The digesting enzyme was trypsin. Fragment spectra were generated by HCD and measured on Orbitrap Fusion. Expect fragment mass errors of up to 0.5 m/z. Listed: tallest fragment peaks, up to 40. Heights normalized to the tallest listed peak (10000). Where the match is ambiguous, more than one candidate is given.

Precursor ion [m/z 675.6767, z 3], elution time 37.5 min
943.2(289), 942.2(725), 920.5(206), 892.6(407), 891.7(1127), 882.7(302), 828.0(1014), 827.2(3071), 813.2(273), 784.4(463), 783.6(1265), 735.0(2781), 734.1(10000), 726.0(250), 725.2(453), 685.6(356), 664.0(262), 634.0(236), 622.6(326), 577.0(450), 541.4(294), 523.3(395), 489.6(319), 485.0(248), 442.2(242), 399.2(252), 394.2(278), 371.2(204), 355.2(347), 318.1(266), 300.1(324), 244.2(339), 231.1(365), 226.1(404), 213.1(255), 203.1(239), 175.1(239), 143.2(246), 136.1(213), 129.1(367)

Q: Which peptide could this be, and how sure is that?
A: AATESVPCNPSPLQGELRR [0.99]

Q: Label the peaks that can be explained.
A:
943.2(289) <?>, 942.2(725) <y17(2+)>, 920.5(206) <?>, 892.6(407) <?>, 891.7(1127) <y16(2+)>, 882.7(302) <?>, 828.0(1014) <?>, 827.2(3071) <y15(2+)>, 813.2(273) <?>, 784.4(463) <?>, 783.6(1265) <y14(2+)>, 735.0(2781) <?>, 734.1(10000) <y13(2+)>, 726.0(250) <?>, 725.2(453) <?>, 685.6(356) <y12(2+)>, 664.0(262) <?>, 634.0(236) <y11(2+)>, 622.6(326) <?>, 577.0(450) <y10(2+)>, 541.4(294) <?>, 523.3(395) <?>, 489.6(319) <?>, 485.0(248) <?>, 442.2(242) <b5-H2O>, 399.2(252) <?>, 394.2(278) <?>, 371.2(204) <?>, 355.2(347) <b4-H2O>, 318.1(266) <?>, 300.1(324) <?>, 244.2(339) <b3>, 231.1(365) <?>, 226.1(404) <b3-H2O>, 213.1(255) <?>, 203.1(239) <?>, 175.1(239) <y1>, 143.2(246) <b2>, 136.1(213) <?>, 129.1(367) <?>

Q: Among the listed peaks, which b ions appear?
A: b2 and b3.

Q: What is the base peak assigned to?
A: m/z 734.1: y13(2+), the last 13 residues (PCNPSPLQGELRR), charge 2+.

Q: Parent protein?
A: Uncharacterized protein C19orf47 homolog (Q8R3Y5), residues 105 to 123; number of other genes with the same peptide: 1.

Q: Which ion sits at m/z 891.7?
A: The signal at m/z 891.7 is annotated y16(2+): the last 16 residues (ESVPCNPSPLQGELRR), charge 2+.